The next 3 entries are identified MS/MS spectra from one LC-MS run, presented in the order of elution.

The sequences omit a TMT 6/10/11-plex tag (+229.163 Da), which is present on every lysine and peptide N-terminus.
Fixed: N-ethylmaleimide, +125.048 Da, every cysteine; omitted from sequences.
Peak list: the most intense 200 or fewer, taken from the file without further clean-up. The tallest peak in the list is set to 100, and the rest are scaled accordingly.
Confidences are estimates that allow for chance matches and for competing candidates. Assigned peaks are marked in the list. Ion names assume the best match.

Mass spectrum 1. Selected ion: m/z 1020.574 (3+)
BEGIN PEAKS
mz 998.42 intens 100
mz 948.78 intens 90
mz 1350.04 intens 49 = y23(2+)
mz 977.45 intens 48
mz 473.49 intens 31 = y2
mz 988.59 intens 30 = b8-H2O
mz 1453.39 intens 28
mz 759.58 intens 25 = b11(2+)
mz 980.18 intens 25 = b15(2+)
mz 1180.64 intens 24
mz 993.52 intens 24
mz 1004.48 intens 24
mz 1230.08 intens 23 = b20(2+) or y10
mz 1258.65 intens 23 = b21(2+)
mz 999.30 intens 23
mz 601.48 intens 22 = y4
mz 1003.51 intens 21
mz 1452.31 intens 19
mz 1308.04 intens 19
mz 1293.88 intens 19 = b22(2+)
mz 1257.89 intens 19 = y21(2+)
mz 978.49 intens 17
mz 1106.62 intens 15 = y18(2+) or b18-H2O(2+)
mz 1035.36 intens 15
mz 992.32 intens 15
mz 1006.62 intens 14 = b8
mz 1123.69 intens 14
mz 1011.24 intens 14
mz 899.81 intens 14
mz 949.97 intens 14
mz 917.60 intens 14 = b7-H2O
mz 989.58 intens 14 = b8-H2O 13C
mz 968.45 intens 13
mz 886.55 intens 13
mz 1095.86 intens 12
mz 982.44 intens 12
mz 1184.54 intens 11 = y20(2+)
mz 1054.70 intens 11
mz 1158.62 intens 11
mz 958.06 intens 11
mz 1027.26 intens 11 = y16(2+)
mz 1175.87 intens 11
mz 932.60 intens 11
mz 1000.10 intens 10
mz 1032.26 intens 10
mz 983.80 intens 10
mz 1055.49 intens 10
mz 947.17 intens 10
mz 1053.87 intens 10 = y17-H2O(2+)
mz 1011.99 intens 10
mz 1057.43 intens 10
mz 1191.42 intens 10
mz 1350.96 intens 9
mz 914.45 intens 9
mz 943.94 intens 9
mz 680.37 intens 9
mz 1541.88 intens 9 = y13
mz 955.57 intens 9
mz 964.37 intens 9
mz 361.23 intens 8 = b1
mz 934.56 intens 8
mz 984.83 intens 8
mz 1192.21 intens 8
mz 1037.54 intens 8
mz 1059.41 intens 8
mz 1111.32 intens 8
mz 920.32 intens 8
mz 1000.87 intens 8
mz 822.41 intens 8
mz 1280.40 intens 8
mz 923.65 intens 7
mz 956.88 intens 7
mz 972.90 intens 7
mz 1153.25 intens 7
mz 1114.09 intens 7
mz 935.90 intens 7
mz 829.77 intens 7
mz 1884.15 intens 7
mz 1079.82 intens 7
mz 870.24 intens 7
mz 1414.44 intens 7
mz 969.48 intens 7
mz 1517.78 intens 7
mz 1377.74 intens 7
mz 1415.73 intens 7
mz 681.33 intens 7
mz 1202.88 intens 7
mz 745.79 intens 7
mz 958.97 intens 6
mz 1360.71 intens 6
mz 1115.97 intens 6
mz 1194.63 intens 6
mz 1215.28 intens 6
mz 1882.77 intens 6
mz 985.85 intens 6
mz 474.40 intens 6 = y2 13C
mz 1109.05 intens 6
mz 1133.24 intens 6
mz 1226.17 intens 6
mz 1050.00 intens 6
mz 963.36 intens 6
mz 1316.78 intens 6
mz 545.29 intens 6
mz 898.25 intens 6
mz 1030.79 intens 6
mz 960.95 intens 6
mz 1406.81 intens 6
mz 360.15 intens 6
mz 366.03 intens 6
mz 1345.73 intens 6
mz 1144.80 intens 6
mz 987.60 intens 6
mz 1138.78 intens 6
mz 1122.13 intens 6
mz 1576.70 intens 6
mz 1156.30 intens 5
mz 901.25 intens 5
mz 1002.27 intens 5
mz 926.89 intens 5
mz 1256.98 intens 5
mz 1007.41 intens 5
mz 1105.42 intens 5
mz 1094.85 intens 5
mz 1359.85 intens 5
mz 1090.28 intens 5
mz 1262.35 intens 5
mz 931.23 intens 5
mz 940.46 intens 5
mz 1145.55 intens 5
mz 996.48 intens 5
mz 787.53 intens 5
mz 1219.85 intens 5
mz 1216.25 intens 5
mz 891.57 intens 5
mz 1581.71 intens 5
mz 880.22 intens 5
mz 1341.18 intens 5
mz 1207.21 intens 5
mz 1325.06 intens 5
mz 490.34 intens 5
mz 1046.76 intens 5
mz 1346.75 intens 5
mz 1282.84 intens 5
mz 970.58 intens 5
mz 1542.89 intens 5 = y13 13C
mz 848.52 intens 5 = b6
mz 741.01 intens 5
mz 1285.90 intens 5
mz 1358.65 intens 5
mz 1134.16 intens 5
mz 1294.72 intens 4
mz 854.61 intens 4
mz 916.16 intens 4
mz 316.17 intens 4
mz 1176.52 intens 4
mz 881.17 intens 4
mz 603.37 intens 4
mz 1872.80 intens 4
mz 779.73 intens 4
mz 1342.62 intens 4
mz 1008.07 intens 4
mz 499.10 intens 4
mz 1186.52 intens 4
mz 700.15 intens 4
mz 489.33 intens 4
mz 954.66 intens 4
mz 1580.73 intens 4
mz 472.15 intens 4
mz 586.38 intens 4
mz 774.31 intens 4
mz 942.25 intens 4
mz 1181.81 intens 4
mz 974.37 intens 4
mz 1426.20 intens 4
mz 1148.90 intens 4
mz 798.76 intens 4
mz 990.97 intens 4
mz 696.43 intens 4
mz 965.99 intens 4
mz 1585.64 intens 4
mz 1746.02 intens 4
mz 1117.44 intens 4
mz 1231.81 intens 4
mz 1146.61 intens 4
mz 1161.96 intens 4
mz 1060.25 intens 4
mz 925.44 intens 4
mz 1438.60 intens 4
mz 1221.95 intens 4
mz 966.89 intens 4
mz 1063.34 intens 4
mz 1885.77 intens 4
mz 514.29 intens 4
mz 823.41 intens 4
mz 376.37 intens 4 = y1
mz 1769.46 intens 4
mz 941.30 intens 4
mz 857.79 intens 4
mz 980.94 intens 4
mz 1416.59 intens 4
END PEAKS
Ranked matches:
  MPSFGVSAPGKPSQEASLEVGAPK with an M+1 precursor (confidence 99%)
Share of listed intensity explained: 21%
Backbone bonds with an ion: 11 of 23
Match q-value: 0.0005
Protein's organism: Mus musculus
Neutral mass: 3058.700 Da (M+1 peak)
Order not shown by the fragments: P2-S3, G5-V6, S7-A8, P9-K11, P12-E15, A16-V20

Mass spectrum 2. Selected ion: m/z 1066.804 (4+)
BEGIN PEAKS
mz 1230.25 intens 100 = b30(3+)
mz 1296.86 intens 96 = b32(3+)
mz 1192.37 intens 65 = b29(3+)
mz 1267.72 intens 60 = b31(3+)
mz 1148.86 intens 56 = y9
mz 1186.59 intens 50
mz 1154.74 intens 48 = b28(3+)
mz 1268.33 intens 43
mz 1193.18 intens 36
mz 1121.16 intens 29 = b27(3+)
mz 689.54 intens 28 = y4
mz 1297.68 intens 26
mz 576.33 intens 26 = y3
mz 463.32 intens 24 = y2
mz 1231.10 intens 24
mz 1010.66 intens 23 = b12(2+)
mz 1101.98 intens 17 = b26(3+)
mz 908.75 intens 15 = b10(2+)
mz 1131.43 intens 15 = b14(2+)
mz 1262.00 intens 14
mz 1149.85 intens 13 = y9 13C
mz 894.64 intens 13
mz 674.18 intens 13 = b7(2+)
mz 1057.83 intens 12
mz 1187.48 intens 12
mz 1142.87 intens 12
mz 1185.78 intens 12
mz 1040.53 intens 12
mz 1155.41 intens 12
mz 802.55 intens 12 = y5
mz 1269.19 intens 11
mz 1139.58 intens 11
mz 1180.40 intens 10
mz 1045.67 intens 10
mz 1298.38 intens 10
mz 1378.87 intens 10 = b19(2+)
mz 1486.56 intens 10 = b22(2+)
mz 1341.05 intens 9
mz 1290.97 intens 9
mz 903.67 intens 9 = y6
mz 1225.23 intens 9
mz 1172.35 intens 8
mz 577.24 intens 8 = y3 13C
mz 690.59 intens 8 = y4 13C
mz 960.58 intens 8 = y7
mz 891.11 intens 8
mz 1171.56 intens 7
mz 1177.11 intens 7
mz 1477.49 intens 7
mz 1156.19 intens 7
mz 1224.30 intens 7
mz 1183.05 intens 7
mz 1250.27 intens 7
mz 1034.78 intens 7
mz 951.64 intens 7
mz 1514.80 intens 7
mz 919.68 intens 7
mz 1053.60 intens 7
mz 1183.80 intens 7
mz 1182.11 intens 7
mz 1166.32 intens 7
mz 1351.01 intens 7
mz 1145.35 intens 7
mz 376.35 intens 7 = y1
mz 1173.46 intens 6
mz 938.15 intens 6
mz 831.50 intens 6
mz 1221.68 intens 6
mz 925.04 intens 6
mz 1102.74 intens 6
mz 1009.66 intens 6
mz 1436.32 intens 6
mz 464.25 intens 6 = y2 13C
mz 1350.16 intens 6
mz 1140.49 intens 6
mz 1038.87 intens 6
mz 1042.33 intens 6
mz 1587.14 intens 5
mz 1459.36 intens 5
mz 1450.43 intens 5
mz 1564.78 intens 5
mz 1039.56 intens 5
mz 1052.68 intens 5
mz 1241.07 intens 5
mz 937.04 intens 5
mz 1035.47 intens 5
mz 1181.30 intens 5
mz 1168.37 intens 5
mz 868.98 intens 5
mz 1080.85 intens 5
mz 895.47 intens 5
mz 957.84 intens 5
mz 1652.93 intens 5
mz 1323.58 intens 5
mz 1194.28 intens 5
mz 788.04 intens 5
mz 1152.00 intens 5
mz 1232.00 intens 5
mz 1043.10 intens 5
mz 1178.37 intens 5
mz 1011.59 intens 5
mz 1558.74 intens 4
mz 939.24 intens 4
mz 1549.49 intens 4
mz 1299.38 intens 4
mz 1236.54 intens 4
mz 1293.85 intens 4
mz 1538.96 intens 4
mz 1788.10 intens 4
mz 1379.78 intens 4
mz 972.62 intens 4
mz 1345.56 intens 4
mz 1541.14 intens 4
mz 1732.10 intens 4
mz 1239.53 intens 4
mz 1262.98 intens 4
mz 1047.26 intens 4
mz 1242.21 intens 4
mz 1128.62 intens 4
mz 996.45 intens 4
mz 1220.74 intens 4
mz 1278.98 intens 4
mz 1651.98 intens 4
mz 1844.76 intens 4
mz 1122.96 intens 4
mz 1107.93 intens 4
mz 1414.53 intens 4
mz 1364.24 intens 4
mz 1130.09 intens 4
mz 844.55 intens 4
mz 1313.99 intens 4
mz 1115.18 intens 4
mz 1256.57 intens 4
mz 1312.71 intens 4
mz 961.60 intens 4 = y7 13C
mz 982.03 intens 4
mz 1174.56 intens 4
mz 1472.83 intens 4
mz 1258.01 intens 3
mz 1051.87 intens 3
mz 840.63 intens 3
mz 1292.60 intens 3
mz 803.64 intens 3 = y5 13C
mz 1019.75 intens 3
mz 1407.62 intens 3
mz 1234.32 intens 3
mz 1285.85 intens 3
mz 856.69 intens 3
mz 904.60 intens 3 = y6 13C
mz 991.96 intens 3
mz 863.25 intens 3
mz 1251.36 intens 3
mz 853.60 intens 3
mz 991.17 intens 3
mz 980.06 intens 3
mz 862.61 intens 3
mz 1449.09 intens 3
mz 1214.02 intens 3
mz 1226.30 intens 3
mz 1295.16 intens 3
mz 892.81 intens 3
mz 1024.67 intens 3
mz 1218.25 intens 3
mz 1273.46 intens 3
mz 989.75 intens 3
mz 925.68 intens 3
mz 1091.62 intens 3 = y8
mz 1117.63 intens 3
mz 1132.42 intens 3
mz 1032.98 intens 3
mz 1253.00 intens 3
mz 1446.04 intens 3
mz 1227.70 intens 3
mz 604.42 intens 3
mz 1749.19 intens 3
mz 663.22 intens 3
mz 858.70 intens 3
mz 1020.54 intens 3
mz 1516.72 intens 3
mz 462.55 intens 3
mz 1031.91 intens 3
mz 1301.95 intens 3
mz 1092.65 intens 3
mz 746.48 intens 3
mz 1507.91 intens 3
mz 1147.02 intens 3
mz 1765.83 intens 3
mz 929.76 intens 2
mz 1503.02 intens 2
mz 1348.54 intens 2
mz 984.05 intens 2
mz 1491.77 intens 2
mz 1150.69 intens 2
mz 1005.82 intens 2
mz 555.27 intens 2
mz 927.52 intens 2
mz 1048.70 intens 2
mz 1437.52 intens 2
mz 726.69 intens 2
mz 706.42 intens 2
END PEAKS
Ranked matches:
  KEAESCDCLQGFQLTHSLGGGTGSGMGTLLISK with an M+1 precursor (confidence 98%)
Share of listed intensity explained: 42%
Backbone bonds with an ion: 15 of 32
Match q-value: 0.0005
Neutral mass: 4263.187 Da (M+1 peak)
Order not shown by the fragments: K1-D7, C8-Q10, G11-F12, Q13-L14, T15-G19, G20-T22, G23-S24

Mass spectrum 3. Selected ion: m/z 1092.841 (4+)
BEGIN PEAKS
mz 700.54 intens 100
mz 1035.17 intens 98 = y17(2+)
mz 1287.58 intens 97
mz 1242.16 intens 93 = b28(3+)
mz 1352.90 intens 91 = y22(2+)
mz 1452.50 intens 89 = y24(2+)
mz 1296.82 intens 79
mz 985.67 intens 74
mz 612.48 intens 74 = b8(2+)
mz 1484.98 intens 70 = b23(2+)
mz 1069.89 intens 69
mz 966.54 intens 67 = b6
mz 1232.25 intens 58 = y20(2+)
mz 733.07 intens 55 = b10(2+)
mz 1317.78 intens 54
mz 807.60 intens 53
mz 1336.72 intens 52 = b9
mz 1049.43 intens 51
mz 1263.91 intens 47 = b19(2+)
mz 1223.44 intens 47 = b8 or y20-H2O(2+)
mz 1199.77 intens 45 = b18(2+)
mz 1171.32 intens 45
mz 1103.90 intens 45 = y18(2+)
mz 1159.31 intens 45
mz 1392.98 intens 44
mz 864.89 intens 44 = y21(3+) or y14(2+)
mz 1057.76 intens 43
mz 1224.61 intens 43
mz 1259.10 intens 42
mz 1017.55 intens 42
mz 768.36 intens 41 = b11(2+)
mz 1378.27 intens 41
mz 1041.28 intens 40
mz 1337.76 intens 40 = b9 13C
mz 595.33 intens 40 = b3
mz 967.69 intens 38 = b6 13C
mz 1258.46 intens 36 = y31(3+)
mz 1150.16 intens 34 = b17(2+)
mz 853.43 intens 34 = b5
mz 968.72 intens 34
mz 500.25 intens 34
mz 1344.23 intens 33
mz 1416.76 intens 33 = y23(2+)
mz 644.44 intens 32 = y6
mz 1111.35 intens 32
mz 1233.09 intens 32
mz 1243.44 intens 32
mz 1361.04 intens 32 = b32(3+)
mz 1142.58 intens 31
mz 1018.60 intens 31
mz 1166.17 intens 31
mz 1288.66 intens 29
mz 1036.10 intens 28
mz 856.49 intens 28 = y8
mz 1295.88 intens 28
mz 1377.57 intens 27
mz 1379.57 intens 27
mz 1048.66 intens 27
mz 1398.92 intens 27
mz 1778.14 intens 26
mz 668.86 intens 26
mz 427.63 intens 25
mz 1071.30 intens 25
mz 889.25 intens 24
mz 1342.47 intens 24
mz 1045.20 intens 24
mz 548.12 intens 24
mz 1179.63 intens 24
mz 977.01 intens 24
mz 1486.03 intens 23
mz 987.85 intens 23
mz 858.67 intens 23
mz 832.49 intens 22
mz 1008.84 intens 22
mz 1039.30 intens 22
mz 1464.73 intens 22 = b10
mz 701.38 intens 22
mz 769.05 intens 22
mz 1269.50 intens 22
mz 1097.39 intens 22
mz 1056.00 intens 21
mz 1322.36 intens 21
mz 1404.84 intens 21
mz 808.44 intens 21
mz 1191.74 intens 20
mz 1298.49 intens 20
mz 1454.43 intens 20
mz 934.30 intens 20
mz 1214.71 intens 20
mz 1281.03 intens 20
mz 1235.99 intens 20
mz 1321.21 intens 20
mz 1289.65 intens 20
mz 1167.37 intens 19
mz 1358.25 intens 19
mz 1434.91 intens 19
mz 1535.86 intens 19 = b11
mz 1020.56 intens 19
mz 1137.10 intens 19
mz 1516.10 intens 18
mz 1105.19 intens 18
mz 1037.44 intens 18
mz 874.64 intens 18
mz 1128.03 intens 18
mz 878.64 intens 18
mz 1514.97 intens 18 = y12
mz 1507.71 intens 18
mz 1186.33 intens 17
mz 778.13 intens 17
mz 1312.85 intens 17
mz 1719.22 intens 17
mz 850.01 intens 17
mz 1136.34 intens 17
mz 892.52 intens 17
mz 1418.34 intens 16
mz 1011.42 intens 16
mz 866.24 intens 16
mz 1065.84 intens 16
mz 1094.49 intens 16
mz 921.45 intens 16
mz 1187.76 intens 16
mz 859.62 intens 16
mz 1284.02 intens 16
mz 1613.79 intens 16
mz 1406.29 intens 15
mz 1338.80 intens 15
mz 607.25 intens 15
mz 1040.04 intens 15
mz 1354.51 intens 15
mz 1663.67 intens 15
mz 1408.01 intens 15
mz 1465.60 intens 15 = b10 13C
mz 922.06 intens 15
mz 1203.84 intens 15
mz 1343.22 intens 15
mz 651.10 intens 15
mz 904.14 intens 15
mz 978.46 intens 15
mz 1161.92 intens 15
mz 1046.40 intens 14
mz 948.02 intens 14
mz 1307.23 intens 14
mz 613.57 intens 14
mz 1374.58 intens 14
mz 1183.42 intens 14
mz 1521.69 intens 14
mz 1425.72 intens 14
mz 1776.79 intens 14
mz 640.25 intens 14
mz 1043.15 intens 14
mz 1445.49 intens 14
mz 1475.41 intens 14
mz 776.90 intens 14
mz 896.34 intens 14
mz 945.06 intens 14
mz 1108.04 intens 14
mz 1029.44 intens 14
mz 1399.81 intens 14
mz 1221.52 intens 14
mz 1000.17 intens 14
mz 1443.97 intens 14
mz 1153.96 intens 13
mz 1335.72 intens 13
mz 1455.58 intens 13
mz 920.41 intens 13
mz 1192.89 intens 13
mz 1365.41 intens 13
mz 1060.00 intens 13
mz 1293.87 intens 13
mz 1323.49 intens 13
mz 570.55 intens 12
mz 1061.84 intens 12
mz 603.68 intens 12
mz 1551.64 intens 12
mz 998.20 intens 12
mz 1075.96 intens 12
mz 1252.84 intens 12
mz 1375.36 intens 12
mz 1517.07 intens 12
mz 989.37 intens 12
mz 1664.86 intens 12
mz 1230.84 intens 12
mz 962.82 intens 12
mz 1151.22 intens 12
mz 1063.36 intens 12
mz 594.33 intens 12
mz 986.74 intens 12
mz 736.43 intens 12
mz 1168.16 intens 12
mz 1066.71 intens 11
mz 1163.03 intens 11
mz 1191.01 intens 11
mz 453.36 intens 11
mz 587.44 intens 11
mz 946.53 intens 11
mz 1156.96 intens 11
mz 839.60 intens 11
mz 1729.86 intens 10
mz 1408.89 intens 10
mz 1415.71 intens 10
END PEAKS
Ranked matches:
  LHDEEIQELQAQIQEQHVQIDVDVSKPDLTAALR with an M+1 precursor (confidence 90%)
Share of listed intensity explained: 28%
Backbone bonds with an ion: 18 of 33
Protein's organism: Mus musculus
Neutral mass: 4367.335 Da (M+1 peak)
Order not shown by the fragments: L1-D3, Q7-E8, I13-Q14, E15-Q16, I20-V22, V24-K26, P27-D28, L29-A32, L33-R34

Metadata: Biological source: Mus musculus. Protease used: trypsin. Tandem mass spectra were obtained on LTQ Orbitrap Velos by means of CID fragmentation. Fragment tolerance: 0.5 m/z.